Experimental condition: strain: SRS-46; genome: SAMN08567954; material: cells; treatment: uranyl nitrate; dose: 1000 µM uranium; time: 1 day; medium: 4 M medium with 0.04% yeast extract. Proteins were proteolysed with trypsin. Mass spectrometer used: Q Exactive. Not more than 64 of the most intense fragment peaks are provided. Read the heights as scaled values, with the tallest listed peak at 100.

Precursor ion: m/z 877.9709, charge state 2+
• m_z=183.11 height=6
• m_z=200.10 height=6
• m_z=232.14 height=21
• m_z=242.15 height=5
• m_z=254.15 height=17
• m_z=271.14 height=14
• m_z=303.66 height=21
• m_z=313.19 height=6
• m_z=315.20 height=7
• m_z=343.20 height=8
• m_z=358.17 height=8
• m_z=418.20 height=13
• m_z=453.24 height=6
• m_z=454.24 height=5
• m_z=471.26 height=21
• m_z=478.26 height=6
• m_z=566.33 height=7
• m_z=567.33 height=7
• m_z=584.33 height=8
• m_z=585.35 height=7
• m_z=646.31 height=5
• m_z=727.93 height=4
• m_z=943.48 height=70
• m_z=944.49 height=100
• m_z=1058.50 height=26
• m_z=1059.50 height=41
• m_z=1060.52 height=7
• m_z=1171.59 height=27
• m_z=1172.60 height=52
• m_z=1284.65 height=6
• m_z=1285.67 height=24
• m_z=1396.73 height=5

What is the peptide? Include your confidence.
LSAAQIIDPTVLDADGR 99%

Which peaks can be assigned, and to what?
b2-H2O+: 183.11
AQ internal: 200.10
y2+: 232.14
QI internal: 242.15
b3-H2O+: 254.15
AAQ internal: 271.14
AQI internal: 313.19
a4+: 315.20
b4+: 343.20
SAAQ internal: 358.17
y4+: 418.20
b5-H2O+: 453.24
b5+: 471.26
b6-H2O+: 566.33
b6+: 584.33
y6+: 646.31
y9+: 943.48
y10+: 1058.50
y11+: 1171.59

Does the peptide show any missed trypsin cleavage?
None.

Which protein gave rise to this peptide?
Transcription elongation factor GreA (greA, A0A0J5XLM8, Burkholderia cepacia), residues 69 to 85.

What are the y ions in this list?
y2, y4, y6, y9, y10 and y11.

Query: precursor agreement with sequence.
From the calculated m/z, 877.9678, an error of +3.5 ppm follows.